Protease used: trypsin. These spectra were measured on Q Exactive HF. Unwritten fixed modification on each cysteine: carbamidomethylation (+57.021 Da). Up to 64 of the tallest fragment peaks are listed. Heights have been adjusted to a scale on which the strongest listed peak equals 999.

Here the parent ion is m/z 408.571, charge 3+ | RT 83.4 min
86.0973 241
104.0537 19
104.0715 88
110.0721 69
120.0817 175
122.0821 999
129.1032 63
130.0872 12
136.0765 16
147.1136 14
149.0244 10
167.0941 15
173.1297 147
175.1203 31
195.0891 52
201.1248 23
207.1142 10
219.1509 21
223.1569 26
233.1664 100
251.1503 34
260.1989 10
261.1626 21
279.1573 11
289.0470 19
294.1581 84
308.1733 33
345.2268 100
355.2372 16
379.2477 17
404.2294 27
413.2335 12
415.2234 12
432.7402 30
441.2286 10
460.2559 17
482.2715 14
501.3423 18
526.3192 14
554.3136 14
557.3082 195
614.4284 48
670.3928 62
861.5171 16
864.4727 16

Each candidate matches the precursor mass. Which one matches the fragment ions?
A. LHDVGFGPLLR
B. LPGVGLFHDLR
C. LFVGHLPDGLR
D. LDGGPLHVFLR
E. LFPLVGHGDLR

Candidate C.

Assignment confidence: 99%
Peak labels: immonium L/I (86.0973); immonium H (110.0721); immonium F (120.0817); y1 (175.1203); a2 (233.1664); b2 (261.1626); y5++ (279.1573); int. VGH (294.1581); int. GHL (308.1733); y3 (345.2268); y7++ (404.2294); y8++ (432.7402); int. FVGH (441.2286); y4 (460.2559); y9++ (482.2715); a5 (526.3192); b5 (554.3136); y5 (557.3082); y6 (670.3928); y8 (864.4727)